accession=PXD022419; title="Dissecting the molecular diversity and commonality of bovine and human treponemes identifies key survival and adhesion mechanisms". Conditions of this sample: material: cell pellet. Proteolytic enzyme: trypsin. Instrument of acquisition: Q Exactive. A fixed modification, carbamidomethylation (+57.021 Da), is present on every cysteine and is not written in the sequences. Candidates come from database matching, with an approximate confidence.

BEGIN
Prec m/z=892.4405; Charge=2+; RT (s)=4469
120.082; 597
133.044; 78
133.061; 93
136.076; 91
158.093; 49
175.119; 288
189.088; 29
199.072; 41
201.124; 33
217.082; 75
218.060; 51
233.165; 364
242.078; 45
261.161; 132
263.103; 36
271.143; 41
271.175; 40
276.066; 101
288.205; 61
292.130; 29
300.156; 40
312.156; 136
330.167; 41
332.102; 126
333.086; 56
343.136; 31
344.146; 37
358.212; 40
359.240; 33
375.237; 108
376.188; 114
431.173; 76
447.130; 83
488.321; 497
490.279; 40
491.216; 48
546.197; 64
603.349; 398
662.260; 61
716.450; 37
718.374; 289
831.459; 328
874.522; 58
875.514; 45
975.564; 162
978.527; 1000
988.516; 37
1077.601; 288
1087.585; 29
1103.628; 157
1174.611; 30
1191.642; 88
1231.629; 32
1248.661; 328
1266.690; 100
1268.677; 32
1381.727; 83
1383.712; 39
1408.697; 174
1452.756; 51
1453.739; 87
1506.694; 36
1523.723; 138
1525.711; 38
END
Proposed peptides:
* LFDCGNVFIDDLSLR - confident
Mods: only the fixed ones
Chemical formula: C79H122N20O25S
Precursor error: +3.0 ppm
Cleavages seen: 13 of 14
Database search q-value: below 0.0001
Protein: Formimidoylglutamase (hutG, A0AAE6M9M9)
Measured neutral mass: 1782.866 Da
Identified fragments:
| m/z | ion |
|---|---|
| 978.527 | y8 |
| 120.082 | imm F |
| 488.321 | y4 |
| 603.349 | y5 |
| 233.165 | a2 |
| 831.459 | y7 |
| 1248.661 | y11 |
| 718.374 | y6 |
| 175.119 | y1 |
| 1077.601 | y9 |
| 1408.697 | y12 |
| 1523.723 | y13 |
| 261.161 | b2 |
| 332.102 | int. CGN |
| 376.188 | b3 |
| 375.237 | y3 |
| 276.066 | int. DC |
| 1191.642 | y10 |
| 447.130 | int. DCGN |
| 133.044 | imm C(cam) |
| 431.173 | int. CGNV |
| 288.205 | y2 |
| 333.086 | int. DCG |
| 218.060 | int. CG |
| 158.093 | y1-NH3 |
| 491.216 | int. FIDD |
| 271.143 | int. GNV |
| 271.175 | y2-NH3 |
| 358.212 | y3-NH3 |
| 344.146 | int. IDD |
| 263.103 | int. FD |
| 1506.694 | y13-NH3 |
| 201.124 | int. LS |
| 1231.629 | y11-NH3 |
| 1174.611 | y10-NH3 |
Probably mixed in: DTIADYQTSALLMAIR (2+), giving b2 217.082, b3 330.167, y3 359.240, y6 716.450, y8 874.522, y9 975.564, y10 1103.628, y11 1266.690, y12 1381.727, y13 1452.756